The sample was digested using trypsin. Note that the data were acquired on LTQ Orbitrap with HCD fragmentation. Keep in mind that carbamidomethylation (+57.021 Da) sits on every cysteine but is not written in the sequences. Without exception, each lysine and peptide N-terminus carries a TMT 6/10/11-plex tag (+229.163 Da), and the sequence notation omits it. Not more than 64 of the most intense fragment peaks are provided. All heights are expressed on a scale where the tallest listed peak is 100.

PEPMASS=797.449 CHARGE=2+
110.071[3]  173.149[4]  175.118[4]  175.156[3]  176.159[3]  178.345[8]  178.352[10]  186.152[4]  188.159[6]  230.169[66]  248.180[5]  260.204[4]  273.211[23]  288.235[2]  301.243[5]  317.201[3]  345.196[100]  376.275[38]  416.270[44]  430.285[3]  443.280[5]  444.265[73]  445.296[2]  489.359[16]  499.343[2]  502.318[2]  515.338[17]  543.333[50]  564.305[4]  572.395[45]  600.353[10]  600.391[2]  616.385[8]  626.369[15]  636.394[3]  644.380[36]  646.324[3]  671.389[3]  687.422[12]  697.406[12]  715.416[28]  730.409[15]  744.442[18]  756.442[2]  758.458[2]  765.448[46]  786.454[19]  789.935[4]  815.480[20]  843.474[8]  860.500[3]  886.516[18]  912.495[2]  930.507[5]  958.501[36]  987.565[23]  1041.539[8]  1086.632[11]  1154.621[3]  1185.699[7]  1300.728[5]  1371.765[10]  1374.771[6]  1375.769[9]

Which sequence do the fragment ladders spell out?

The neutral mass of the precursor (m/z 797.449, 2+) is 1592.883 Da.

y series, read from the C-terminus, beginning at water plus a proton (19.018):
y1 376.275: +357.257 = K(+229.16)
y2 489.359: +113.084 = L/I
y3 636.394: +147.035 = M(+15.99)
From the final y ion to the whole peptide (MH+): 957.50 = residues not identified by this step

b ions, from the N-terminus, starting at a proton (1.007):
b1 345.196: +344.189 = D with the terminal +229.16
b2 444.265: +99.069 = V
b3 543.333: +99.068 = V
b4 644.380: +101.047 = T
b5 715.416: +71.036 = A
b6 786.454: +71.038 = A
b7 843.474: +57.020 = G
b8 958.501: +115.027 = D
MH+ less water exceeds the last b ion by 617.38, corresponding to residues not identified by this step

The sequence assigned to this spectrum is DVVTAAGDM[+15.9949]LK, and its computed mass is 1592.885 Da. The masses do not tell L from I, so that choice is not read from the ladders.

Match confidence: very strong
Peak identities:
| m/z | ion |
|---|---|
| 345.196 | b_1 |
| 444.265 | b_2 |
| 230.169 | whole tag |
| 543.333 | b_3 |
| 765.448 | precursor-CH4SO(2+) |
| 572.395 | y_3-CH4SO |
| 416.270 | a_2 |
| 376.275 | y_1 |
| 958.501 | b_8 |
| 644.380 | b_4 |
| 715.416 | b_5 |
| 987.565 | y_8-CH4SO |
| 815.480 | a_7 |
| 786.454 | b_6 |
| 886.516 | y_7-CH4SO |
| 744.442 | y_5-CH4SO |
| 515.338 | a_3 |
| 489.359 | y_2 |
| 626.369 | b_4-H2O |
| 687.422 | a_5 |
| 697.406 | b_5-H2O |
| 1086.632 | y_9-CH4SO |
| 1041.539 | b_9-CH4SO |
| 616.385 | a_4 |
| 843.474 | b_7 |
| 1185.699 | y_10-CH4SO |
| 930.507 | a_8 |
| 1154.621 | b_10-CH4SO |
| 636.394 | y_3 |
| 317.201 | a_1 |
| 758.458 | a_6 |